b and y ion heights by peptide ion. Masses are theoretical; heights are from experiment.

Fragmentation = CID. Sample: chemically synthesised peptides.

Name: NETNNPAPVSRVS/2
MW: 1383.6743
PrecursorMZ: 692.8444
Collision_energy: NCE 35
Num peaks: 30
205.1183 1 y2
244.0928 7 b2
322.6899 1 y6++
345.1405 3 b3
358.2085 1 y7++
361.2194 8 y3
406.7349 1 y8++
448.2514 39 y4
459.1834 4 b4
463.7563 2 y9++
547.3198 4 y5
571.3016 14 y11++
573.2263 31 b5
590.7889 19 b11++
635.8229 6 y12++
640.3231 59 b12++
644.3726 100 y6
670.2791 3 b6
715.4097 9 y7
741.3162 20 b7
812.4625 91 y8
838.3690 1 b8
926.5054 19 y9
937.4374 17 b9
1024.4694 4 b10
1040.5483 11 y10
1141.5961 14 y11
1180.5706 2 b11
1270.6385 1 y12
1279.6389 1 b12

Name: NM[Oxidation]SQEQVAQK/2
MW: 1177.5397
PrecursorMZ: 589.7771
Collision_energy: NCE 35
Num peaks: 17
262.0856 34 b2
275.1714 24 y2
287.1714 4 y5++
346.2085 63 y3
349.1176 3 b3
445.2769 34 y4
459.2380 3 y8++
477.1762 11 b4
532.7557 24 y9++
702.3781 43 y6
734.2774 12 b6
830.4366 18 y7
833.3458 51 b7
904.3829 12 b8
917.4687 100 y8
1032.4415 34 b9
1064.5040 3 y9

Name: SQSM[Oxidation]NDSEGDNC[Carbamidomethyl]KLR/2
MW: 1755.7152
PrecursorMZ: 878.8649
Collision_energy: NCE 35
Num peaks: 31
288.2030 4 y2
303.1299 1 b3
416.2980 6 y3
450.1653 2 b4
539.7509 3 y9++
564.2083 2 b5
576.3286 6 y4
597.2644 1 y10++
654.2859 3 y11++
679.2352 20 b6
690.3716 65 y5
727.8036 16 y12++
766.2672 3 b7
771.3196 54 y13++
791.8090 2 b14++
805.3985 10 y6
835.3489 2 y14++
862.4200 56 y7
895.3098 6 b8
952.3312 1 b9
991.4626 10 y8
1067.3582 19 b10
1078.4946 100 y9
1181.4011 2 b11
1193.5215 15 y10
1307.5645 15 y11
1341.4318 1 b12
1454.5999 3 y12
1469.5267 3 b13
1541.6318 8 y13
1582.6108 8 b14

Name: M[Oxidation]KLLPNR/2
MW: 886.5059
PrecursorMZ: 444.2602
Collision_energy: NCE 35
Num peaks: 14
175.1190 5 y1
276.1376 30 b2
289.1619 2 y2
300.1829 1 b5++
357.2044 1 b6++
370.7425 4 y6++
386.2146 74 y3
389.2217 52 b3
499.2987 80 y4
502.3058 32 b4
599.3585 1 b5
612.3828 100 y5
713.4014 3 b6
740.4777 4 y6

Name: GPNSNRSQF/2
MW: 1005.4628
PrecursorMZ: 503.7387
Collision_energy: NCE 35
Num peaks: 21
155.0815 4 b2
166.0863 14 y1
269.1244 7 b3
269.1426 7 y4++
294.1448 5 y2
326.1641 2 y5++
356.1565 13 b4
357.1699 8 b7++
369.6801 4 y6++
381.1768 22 y3
421.1992 100 b8++
426.7016 19 y7++
470.1994 6 b5
475.2279 27 y8++
537.2780 27 y4
626.3005 37 b6
651.3209 47 y5
713.3325 17 b7
738.3529 47 y6
841.3911 21 b8
852.3959 26 y7

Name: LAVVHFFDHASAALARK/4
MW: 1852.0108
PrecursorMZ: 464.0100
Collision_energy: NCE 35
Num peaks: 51
147.1128 1 y1
185.1284 7 b2
186.7956 1 y5+++
187.6292 1 y3++
210.4746 1 y6+++
239.4853 1 y7+++
244.1712 1 y4++
260.6657 1 b5++
263.1643 1 y8+++
284.1969 1 b3
303.2139 1 y2
308.8506 2 y9+++
315.2083 1 y6++
334.2000 1 b6++
347.1930 1 y10+++
356.1871 1 b9+++
358.7243 1 y7++
374.2510 2 y3
383.2653 1 b4
394.2429 1 y8++
396.2158 1 y11+++
408.8769 1 b11+++
432.5559 1 b12+++
445.2386 3 y12+++
487.3351 1 y4
490.9249 16 y13+++
493.9296 1 b14+++
520.2858 2 y10++
520.3242 2 b5
523.9477 15 y14+++
533.7771 1 b9++
556.9705 100 y15+++
569.6423 2 b16+++
580.6495 53 y16+++
593.8200 3 y11++
612.8116 1 b11++
629.4093 1 y6
648.3302 1 b12++
667.3542 5 y12++
667.3926 5 b6
683.8488 2 b13++
716.4413 2 y7
735.8837 2 y13++
740.3908 1 b14++
785.4178 1 y14++
787.4785 1 y8
814.4610 1 b7
834.9521 1 y15++
853.9599 1 b16++
924.5374 1 y9
929.4880 1 b8

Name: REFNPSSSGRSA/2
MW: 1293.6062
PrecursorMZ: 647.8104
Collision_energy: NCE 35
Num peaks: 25
286.1510 9 b2
326.1565 1 y7++
333.1881 1 y3
366.1772 1 b6++
374.6828 3 y8++
390.2096 3 y4
431.7043 1 y9++
433.2194 8 b3
453.2092 1 b8++
477.2416 5 y5
505.2385 1 y10++
547.2623 60 b4
559.7705 100 b10++
564.2736 8 y6
651.3057 1 y7
731.3471 26 b6
748.3584 41 y8
818.3792 17 b7
862.4013 10 y9
905.4112 12 b8
962.4326 16 b9
1009.4697 27 y10
1118.5337 1 b10
1138.5123 18 y11
1205.5658 1 b11

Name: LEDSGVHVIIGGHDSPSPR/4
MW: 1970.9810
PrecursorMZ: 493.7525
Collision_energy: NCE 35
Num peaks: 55
175.1190 1 y1
180.1055 1 y3++
228.6319 1 y4++
243.1339 23 b2
272.1479 1 y5++
272.1717 1 y2
303.8106 1 y9+++
329.6614 1 y6++
341.5053 1 y10+++
358.1609 4 b3
359.2037 2 y3
369.6745 4 b7++
379.2000 1 y11+++
398.1908 1 y7++
412.2228 1 y12+++
419.2087 4 b8++
426.7016 1 y8++
445.1929 1 b4
455.2123 4 y9++
456.2565 8 y4
475.7507 1 b9++
477.2405 7 b14+++
502.2144 1 b5
506.2512 4 b15+++
511.7543 5 y10++
532.2928 1 b10++
538.6021 1 b16+++
543.2885 6 y5
560.8035 1 b11++
567.6128 1 b17+++
568.2964 7 y11++
577.2921 3 y17+++
589.3142 1 b12++
601.2828 1 b6
617.8306 11 y12++
620.3063 100 y18+++
658.3155 6 y6
686.3600 8 y13++
715.3572 1 b14++
738.3417 1 b7
758.8732 1 b15++
764.4050 2 y15++
795.3744 1 y7
807.9210 1 y16++
837.4101 1 b8
850.9156 1 b17++
852.3959 1 y8
865.4344 1 y17++
899.4420 1 b18++
909.4173 1 y9
950.4942 1 b9
1022.5014 1 y10
1063.5782 1 b10
1135.5854 1 y11
1234.6538 1 y12